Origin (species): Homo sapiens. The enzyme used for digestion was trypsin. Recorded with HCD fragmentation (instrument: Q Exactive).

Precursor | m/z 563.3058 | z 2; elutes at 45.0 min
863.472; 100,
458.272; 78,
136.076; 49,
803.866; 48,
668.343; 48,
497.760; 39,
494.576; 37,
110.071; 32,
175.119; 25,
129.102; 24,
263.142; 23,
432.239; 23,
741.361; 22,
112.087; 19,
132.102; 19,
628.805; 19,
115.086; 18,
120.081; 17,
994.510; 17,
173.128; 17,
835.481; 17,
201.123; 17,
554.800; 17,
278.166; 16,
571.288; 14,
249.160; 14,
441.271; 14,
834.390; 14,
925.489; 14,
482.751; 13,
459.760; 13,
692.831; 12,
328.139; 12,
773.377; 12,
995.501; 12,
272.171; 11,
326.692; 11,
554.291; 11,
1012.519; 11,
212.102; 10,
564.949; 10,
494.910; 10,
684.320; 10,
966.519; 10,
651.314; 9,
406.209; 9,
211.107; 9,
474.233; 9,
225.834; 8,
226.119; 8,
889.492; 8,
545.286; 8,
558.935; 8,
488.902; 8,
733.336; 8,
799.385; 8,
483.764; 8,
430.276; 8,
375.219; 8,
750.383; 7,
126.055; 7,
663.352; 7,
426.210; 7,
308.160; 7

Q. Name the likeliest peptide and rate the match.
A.
1. LSTRPPPNMI: 99%

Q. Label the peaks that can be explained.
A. 112.087 is imm. R-NH3; 132.102 is y1; 173.128 is a2; 201.123 is b2; 212.102 is int(PN); 263.142 is y2; 278.166 is b5^2; 326.692 is b6^2; 375.219 is b7^2; 406.209 is int(PPPN); 430.276 is a4; 432.239 is b8^2; 458.272 is b4; 474.233 is y4; 497.760 is b9^2; 571.288 is y5; 651.314 is y6-NH3; 668.343 is y6; 835.481 is a8; 863.472 is b8; 925.489 is y8; 966.519 is a9; 994.510 is b9; 995.501 is y9-NH3; 1012.519 is y9